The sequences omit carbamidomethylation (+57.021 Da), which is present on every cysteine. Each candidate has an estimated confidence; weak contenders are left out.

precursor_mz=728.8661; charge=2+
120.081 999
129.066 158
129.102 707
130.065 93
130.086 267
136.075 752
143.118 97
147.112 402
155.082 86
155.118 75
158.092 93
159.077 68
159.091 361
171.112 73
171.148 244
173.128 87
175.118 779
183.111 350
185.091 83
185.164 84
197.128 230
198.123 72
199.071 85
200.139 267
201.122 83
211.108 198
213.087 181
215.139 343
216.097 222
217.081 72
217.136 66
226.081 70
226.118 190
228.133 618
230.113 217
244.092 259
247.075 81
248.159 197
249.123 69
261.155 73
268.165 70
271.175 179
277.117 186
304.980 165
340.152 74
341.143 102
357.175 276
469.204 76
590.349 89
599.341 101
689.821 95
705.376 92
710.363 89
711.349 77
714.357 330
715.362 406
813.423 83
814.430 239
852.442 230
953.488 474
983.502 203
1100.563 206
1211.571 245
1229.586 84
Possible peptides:
1. LNEFTFDTQITK (prob. 99%)
Molecular formula: C66H101N15O22 | Mass error: -4.7 ppm | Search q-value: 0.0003 | Protein match: DNA-dependent protein kinase catalytic subunit (Prkdc, P97313) | Position in protein: 1855-1866 | Stretches of unproven order: L1-N2, T8-I10
Interpreted peaks: [(120.081, "immonium F"), (129.102, "y(1)-H2O"), (130.086, "y(1)-NH3"), (147.112, "y(1)"), (200.139, "a(2)"), (211.108, "b(2)-NH3"), (228.133, "b(2)"), (248.159, "y(2)"), (340.152, "b(3)-NH3"), (357.175, "b(3)"), (590.349, "y(5)"), (705.376, "y(6)"), (852.442, "y(7)"), (953.488, "y(8)"), (1100.563, "y(9)"), (1229.586, "y(10)")]

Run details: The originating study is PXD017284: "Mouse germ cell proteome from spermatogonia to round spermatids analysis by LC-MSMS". Source species: Mus musculus. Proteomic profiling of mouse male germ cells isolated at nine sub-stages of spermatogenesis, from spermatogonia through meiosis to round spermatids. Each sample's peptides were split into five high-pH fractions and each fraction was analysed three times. Sample conditions: material: male germ cells; fraction: fraction 2. The proteins underwent trypsin digestion. Spectra were recorded on Q Exactive HF using HCD fragmentation.